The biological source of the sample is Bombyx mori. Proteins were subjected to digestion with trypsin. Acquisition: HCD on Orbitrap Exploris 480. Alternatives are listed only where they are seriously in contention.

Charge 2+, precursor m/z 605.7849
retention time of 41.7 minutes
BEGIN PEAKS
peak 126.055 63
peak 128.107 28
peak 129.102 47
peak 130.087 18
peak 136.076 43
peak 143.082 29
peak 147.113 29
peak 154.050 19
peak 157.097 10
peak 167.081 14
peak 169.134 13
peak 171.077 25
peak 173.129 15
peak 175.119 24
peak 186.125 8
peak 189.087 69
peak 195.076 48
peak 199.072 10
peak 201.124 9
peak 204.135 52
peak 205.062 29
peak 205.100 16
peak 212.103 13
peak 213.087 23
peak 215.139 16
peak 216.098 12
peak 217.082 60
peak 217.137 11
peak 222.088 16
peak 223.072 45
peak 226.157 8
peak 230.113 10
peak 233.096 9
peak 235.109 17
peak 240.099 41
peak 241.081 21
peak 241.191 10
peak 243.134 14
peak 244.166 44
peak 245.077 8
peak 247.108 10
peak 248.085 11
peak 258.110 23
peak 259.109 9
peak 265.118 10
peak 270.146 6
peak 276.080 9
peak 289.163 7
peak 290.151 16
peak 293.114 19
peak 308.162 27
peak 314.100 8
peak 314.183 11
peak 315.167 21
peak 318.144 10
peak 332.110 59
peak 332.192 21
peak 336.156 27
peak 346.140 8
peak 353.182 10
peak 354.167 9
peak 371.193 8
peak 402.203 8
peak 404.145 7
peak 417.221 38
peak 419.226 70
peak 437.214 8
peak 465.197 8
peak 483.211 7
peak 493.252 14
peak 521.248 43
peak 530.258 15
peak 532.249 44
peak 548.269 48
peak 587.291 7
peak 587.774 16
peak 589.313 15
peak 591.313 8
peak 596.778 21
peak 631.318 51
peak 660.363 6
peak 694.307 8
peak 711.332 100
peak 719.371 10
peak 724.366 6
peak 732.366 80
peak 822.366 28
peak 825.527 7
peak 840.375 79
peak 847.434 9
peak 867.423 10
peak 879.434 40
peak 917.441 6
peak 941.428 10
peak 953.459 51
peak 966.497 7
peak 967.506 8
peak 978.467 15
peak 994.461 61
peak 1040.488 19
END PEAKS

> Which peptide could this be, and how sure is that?
(ac)-QSLEYESQGK
Probability: 0.85

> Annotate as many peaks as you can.
129.102 is y1-18 | 130.087 is y1-17 | 136.076 is immonium Y | 143.082 is a1 | 147.113 is y1 | 171.077 is b1 | 186.125 is y2-18 | 204.135 is y2 | 230.113 is a2 | 240.099 is b2-18 | 241.081 is b2-17 | 258.110 is b2 | 314.183 is y3-18 | 315.167 is y3-17 | 332.192 is y3 | 353.182 is b3-18 | 354.167 is b3-17 | 371.193 is b3 | 402.203 is y4-17 | 419.226 is y4 | 483.211 is b4-17 | 530.258 is y5-18 | 548.269 is y5 | 596.778 is p-18^2+ | 694.307 is y6-17 | 711.332 is y6 | 822.366 is y7-18 | 840.375 is y7 | 953.459 is y8 | 1040.488 is y9

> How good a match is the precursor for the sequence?
Since the calculated m/z is 605.7829, the error works out to +3.2 ppm.

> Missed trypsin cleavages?
Zero missed sites.

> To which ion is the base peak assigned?
mz=711.332; ion=y6; description=the last 6 residues (YESQGK), charge 1+

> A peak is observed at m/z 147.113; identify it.
The annotation at m/z 147.113 is y1, which stands for the last residue (K), charge 1+.